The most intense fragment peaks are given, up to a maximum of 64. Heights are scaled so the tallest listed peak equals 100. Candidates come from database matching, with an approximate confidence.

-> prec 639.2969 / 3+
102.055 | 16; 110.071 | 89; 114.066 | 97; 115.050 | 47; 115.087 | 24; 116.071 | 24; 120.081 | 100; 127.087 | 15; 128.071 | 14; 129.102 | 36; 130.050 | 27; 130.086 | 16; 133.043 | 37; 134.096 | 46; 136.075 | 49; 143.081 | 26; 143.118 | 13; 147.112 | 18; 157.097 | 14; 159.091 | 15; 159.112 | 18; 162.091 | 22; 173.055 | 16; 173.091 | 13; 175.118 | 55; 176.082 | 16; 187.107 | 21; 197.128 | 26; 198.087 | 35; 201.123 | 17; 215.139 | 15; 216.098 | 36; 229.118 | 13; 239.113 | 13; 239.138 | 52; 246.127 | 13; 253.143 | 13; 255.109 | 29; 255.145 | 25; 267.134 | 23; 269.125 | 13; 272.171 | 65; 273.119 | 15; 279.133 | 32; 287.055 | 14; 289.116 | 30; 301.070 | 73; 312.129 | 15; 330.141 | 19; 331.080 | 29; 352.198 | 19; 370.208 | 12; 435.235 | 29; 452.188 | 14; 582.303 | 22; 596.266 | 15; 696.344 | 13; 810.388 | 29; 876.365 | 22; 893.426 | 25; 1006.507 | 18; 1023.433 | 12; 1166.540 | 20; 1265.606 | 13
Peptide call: [Carbamyl]-ATGGASVVC[Carbamidomethyl]LM[Oxidation]NNFYPR, probability 0.90
Elemental formula: C81H126N24O26S2 | Monoisotopic mass: 1914.8717 Da | Intensity explained: 39% | Bond coverage: 10 of 16 | Residues the ladder does not order: A5-M11
Peak annotations:
102.055 | 16 (?); 110.071 | 89 (?); 114.066 | 97 (?); 115.050 | 47 (b1); 115.087 | 24 (?); 116.071 | 24 (?); 120.081 | 100 (imm. F); 127.087 | 15 (?); 128.071 | 14 (?); 129.102 | 36 (?); 130.050 | 27 (?); 130.086 | 16 (?); 133.043 | 37 (imm. C(cam)); 134.096 | 46 (?); 136.075 | 49 (imm. Y); 143.081 | 26 (?); 143.118 | 13 (?); 147.112 | 18 (?); 157.097 | 14 (?); 159.091 | 15 (?); 159.112 | 18 (?); 162.091 | 22 (?); 173.055 | 16 (?); 173.091 | 13 (?); 175.118 | 55 (y1); 176.082 | 16 (?); 187.107 | 21 (?); 197.128 | 26 (?); 198.087 | 35 (b2-H2O); 201.123 | 17 (?); 215.139 | 15 (?); 216.098 | 36 (b2); 229.118 | 13 (?); 239.113 | 13 (?); 239.138 | 52 (?); 246.127 | 13 (?); 253.143 | 13 (?); 255.109 | 29 (b3-H2O); 255.145 | 25 (y2-NH3); 267.134 | 23 (?); 269.125 | 13 (?); 272.171 | 65 (y2); 273.119 | 15 (b3); 279.133 | 32 (?); 287.055 | 14 (?); 289.116 | 30 (?); 301.070 | 73 (?); 312.129 | 15 (b4-H2O); 330.141 | 19 (b4); 331.080 | 29 (?); 352.198 | 19 (?); 370.208 | 12 (?); 435.235 | 29 (y3); 452.188 | 14 (?); 582.303 | 22 (y4); 596.266 | 15 (?); 696.344 | 13 (y5); 810.388 | 29 (y6); 876.365 | 22 (?); 893.426 | 25 (y7-CH4SO); 1006.507 | 18 (y8-CH4SO); 1023.433 | 12 (?); 1166.540 | 20 (y9-CH4SO); 1265.606 | 13 (y10-CH4SO)

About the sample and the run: Sample species: Rattus norvegicus. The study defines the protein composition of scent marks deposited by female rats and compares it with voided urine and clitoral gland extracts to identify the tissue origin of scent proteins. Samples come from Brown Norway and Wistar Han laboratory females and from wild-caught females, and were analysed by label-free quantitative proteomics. Sample conditions: method: nanoLC-MS/MS, data-dependent acquisition, label-free. The proteins were cleaved with trypsin.